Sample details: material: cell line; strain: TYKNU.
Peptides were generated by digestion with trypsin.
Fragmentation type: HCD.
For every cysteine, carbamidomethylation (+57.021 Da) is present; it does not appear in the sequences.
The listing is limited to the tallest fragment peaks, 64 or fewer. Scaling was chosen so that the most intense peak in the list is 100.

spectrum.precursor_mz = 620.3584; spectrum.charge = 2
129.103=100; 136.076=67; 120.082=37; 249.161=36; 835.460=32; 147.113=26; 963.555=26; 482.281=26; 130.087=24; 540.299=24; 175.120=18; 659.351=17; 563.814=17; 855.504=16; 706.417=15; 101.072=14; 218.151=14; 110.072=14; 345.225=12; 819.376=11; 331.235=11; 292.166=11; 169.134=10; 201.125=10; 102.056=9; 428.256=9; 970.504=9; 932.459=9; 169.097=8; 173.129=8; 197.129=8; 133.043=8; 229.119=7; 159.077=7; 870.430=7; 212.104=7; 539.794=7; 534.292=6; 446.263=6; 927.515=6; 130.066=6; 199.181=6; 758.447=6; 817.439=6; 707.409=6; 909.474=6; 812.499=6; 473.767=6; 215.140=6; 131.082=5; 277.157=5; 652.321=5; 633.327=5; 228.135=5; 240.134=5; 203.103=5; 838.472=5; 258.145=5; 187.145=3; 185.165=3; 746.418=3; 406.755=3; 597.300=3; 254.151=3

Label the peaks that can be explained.
y1 147.113; y2 218.151; y3 331.235; y4 446.263; y6 706.417; y7 835.460; y8 963.555; y8 2+ 482.281; y9 2+ 563.814; b2 277.157; b4 534.292; b7 909.474; y1-H2O 129.103; y1-NH3 130.087; y2-NH3 201.125; y4-H2O 428.256; y8-NH3 2+ 473.767; a2 249.161; int ID 229.119; int KE-H2O 240.134; int KE 258.145; int YK 292.166; Imm-E 102.056; Imm-F 120.082; Imm-Y 136.076

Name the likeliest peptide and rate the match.
LYKEFIDLAK 99%

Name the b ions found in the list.
b2, b4 and b7.

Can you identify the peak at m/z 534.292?
m/z 534.292 is b4: the first 4 residues (LYKE), charge 1+.